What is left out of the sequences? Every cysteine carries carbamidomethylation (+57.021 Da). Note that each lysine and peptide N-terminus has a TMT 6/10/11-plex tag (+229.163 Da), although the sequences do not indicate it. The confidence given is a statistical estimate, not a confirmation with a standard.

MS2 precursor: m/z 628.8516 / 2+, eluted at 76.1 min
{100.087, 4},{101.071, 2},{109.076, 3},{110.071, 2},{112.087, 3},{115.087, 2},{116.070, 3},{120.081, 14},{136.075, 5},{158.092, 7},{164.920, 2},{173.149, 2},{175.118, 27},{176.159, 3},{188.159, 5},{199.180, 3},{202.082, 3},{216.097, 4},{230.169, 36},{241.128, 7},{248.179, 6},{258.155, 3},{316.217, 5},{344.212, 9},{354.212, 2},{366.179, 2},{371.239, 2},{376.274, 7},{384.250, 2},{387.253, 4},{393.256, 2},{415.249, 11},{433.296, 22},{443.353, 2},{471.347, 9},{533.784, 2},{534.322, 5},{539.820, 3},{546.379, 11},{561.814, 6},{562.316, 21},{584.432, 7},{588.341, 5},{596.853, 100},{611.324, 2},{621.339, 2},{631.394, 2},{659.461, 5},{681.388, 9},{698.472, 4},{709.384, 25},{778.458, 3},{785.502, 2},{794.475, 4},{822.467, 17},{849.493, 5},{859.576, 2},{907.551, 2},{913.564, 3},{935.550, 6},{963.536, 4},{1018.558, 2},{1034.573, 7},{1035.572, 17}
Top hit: NAFFLLM(ox)R
Est. probability: 99%
Calculated mass: 1255.6950 Da | Precursor mass error: -5.1 ppm | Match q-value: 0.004 | Organism: Mus musculus | Neutral mass: 1255.689 Da | Order not shown by the fragments: none
Fragment matches:
175.118	y(1)
344.212	b(1)
415.249	b(2)
562.316	b(3)
709.384	b(4)
822.467	b(5)
935.550	b(6)
158.092	y(1)-NH3
258.155	y(2)-CH4SO
371.239	y(3)-CH4SO
631.394	y(5)-CH4SO
778.458	y(6)-CH4SO
849.493	y(7)-CH4SO
316.217	a(1)
387.253	a(2)
534.322	a(3)
681.388	a(4)
794.475	a(5)
907.551	a(6)
596.853	precursor-CH4SO++
366.179	int. AFF
112.087	immonium R-NH3
120.081	immonium F
230.169	intact tag

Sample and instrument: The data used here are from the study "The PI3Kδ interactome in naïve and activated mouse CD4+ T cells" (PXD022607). Sample source (organism): Mus musculus. Recorded for this sample: material: CD4+ T cell blasts; extract: streptavidin affinity purification; mixed: p110δ-AviTag vs control pull-down, unstimulated vs TCR-stimulated. Protease used: trypsin. Tandem mass spectra were obtained on Q Exactive Plus by means of HCD fragmentation.